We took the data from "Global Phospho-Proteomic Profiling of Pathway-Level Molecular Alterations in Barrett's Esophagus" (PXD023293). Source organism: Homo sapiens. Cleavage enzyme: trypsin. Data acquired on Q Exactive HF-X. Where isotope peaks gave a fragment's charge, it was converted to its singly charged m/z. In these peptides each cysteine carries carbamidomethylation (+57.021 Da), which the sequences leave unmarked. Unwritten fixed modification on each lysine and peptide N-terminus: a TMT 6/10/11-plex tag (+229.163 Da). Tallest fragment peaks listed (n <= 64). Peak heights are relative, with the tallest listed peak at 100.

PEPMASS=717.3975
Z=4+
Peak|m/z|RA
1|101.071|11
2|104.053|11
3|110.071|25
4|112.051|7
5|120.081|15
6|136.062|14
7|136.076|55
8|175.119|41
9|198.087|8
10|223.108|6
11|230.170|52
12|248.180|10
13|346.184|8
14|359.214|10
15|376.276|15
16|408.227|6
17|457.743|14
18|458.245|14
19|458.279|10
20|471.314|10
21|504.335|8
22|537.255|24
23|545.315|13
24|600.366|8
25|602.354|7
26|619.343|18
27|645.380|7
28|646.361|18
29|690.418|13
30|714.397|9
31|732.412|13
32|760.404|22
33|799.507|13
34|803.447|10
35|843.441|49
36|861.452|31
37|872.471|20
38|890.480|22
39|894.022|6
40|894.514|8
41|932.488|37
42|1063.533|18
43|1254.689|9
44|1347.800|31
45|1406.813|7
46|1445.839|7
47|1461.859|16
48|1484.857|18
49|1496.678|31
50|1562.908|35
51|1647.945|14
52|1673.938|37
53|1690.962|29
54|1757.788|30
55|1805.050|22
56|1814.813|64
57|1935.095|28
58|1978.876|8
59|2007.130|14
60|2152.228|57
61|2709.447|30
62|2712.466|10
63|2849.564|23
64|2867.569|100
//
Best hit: EVSTNTAMIQTSKTEITELRR, probability 0.99
PTMs: only the fixed ones
Monoisotopic mass: 2865.5636 Da
Share of listed intensity explained: 37%
Bond coverage: 12 of 20
Protein: Keratin, type I cytoskeletal 13 (KRT13, P13646)
Protein positions: 306-326
Measured neutral mass: 2865.561 Da
Interpreted peaks: immonium Q at 101.071, immonium M at 104.053, y1 at 175.119, cleaved tag at 230.170, b1 at 359.214, b2 at 458.279, b3 at 545.315, b4 at 646.361, a5 at 732.412, b5 at 760.404, b6-H2O at 843.441, b6 at 861.452, y13-NH3++ at 894.022, b7 at 932.488, b8 at 1063.533, y20++ at 1254.689, y10 at 1461.859, y11 at 1562.908, y12-NH3 at 1673.938, y12 at 1690.962, y14 at 1935.095